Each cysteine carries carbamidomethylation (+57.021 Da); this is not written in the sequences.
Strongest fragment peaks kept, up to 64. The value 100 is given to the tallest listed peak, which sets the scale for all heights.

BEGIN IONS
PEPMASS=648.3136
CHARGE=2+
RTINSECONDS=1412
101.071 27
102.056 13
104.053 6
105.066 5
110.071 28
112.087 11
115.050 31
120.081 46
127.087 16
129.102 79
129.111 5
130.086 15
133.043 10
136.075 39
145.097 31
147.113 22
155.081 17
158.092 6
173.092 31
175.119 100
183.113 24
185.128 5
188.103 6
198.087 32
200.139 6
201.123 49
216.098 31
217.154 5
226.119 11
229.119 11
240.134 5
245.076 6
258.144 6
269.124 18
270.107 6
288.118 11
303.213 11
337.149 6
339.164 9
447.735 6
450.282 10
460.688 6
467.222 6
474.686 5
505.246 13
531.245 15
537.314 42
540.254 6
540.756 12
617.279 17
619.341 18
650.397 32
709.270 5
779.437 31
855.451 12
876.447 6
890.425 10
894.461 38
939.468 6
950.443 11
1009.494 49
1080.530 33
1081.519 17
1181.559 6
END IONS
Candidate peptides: {"(carb)-ATADDELSFKR": 0.99}
Mods: carbamylation on the N-terminus | Chemical formula: C54H86N16O21 | Precursor error: -2.1 ppm | Measured neutral mass: 1294.613 Da | Order not shown by the fragments: none
Marked peaks:
* 102.056 = imm(E)
* 112.087 = imm(R-NH3)
* 115.050 = b1
* 120.081 = imm(F)
* 145.097 = TA-CO internal
* 155.081 = TA-H2O internal
* 158.092 = y1-NH3
* 173.092 = TA internal
* 175.119 = y1
* 183.113 = LS-H2O internal
* 188.103 = a2
* 198.087 = b2-H2O
* 201.123 = LS internal
* 216.098 = b2
* 245.076 = DE internal
* 269.124 = b3-H2O
* 270.107 = TAD-H2O internal
* 288.118 = TAD internal
* 303.213 = y2
* 447.735 = y7^2+
* 450.282 = y3
* 505.246 = y8^2+
* 537.314 = y4
* 650.397 = y5
* 779.437 = y6
* 876.447 = y7-H2O
* 894.461 = y7
* 1009.494 = y8
* 1080.530 = y9

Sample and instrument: The sample derives from Homo sapiens. Sample conditions: material: lung tissue; clinical group: lung squamous cell carcinoma tumor; method: label-free LC-MS/MS, Q Exactive, basic reversed-phase fractionation; fraction: bRPLC fraction 11. enzyme=trypsin. The fragments were produced by HCD.